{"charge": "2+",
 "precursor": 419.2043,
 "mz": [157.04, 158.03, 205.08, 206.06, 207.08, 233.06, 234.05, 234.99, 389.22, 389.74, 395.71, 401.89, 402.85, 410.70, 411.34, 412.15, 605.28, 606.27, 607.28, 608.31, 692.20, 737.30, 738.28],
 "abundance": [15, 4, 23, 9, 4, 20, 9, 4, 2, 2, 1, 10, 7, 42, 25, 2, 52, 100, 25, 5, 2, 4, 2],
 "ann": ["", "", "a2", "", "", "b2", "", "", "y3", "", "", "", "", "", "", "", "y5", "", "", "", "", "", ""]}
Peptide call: TMSEIEK (confidence 0.70)
Precursor neutral mass: 836.394 Da

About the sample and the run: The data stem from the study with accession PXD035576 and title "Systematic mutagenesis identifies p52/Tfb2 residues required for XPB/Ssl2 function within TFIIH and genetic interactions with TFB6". Species: Saccharomyces cerevisiae. Sample conditions: material: Rad3-protein A immunoprecipitate (TFIIH) from whole-cell extract; medium: CSM minus leucine; extract: IgG pull-down, TEV elution, trypsin digest. Peptides were generated by digestion with trypsin. Instrument of acquisition: Orbitrap Eclipse. Fragment masses are of low resolution, good to about 0.5 m/z.